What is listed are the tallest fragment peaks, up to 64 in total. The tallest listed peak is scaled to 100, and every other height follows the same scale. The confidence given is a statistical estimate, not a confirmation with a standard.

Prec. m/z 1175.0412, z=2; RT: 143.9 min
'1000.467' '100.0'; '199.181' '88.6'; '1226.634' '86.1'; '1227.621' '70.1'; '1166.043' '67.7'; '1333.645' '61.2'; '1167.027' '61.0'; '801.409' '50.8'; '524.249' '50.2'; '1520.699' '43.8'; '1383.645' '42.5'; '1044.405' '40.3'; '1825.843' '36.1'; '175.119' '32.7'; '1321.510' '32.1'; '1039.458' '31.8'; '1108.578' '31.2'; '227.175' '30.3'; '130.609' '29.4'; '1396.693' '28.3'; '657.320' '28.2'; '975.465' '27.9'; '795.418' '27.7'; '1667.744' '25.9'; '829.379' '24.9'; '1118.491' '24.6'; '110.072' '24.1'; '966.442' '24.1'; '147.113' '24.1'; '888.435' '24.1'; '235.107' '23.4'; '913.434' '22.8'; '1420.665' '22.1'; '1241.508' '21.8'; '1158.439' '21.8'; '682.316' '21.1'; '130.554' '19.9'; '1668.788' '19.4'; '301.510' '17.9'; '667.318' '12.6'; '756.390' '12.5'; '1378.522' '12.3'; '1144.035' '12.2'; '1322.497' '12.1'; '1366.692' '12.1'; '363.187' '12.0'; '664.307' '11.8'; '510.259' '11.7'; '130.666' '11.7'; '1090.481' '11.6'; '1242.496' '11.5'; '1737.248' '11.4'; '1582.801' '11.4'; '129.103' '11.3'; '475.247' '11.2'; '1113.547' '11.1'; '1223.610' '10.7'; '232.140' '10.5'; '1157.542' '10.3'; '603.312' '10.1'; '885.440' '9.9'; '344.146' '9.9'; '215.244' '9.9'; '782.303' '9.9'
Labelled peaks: 175.119 = y1 +R | 795.418 = y6 | 1108.578 = y9 +EAL | 1223.610 = y10 +D | 1383.645 = y11 +C(+57.02) | 1520.699 = y12 +H | 1667.744 = y13 +F | 1825.843 = y15 +GT | 913.434 = y15^2 | 1039.458 = y17^2 +HD | 1118.491 = y19^2 +GT | 524.249 = b5 | 682.316 = b7 +GT | 829.379 = b8 +F | 966.442 = b9 +H | 1241.508 = b11 +C(+57.02)D | 603.312 = y10-H2O^2 | 664.307 = b7-H2O | 1166.043 = prec-H2O^2 | 110.072 = Imm-H
Candidates, best first:
#1 IGTHDGTFHC(+57.02)DEALAC(+57.02)YLLR (confidence 0.99)
Modified residues: carbamidomethylation on C10 and carbamidomethylation on C16 | Molecular formula: C101H153N29O32S2 | Calculated monoisotopic mass: 2348.0678 Da | Precursor error: +0.0 ppm | Intensity explained: 34% | Bond coverage: 10 of 19 | Protein's organism: Gallus gallus | Order not shown by the fragments: G2-T3, H4-D5, G6-T7, E12-L14, A15-L19

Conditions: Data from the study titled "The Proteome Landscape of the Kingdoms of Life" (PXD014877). Conditions of this sample: organism: Gallus gallus; fraction: high-pH fraction 7. Digestion protease: trypsin. Instrument = Q Exactive; fragmentation = HCD.